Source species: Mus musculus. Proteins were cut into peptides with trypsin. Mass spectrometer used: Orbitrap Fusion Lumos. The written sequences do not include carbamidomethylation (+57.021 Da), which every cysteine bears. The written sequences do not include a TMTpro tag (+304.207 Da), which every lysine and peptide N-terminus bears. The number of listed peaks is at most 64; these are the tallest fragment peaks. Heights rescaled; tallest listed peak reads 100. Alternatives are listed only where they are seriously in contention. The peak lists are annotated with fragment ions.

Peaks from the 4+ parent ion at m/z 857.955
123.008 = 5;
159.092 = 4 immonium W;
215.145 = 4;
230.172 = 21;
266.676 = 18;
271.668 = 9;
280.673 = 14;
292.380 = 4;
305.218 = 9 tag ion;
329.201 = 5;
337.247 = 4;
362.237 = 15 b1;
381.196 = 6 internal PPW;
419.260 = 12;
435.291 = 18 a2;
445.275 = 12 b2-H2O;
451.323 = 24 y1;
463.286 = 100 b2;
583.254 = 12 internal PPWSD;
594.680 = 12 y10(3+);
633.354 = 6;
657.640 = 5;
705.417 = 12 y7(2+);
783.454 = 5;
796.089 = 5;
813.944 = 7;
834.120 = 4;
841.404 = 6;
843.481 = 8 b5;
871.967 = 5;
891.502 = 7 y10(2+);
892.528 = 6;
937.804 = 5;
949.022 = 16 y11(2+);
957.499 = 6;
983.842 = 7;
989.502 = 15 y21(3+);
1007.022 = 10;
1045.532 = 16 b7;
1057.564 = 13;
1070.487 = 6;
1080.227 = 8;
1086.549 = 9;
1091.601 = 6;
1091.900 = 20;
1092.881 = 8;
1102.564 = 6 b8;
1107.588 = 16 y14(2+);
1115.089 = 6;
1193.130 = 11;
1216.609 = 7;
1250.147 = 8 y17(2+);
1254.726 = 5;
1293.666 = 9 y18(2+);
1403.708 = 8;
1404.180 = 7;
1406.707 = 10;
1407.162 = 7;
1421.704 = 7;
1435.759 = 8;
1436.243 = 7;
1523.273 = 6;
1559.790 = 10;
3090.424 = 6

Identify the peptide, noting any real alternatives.
* GTPPWSDGLTTDDSERPQEGKDK	0.99

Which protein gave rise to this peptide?
Rab-like protein 6 (Rabl6, Q5U3K5), residues 525 to 547.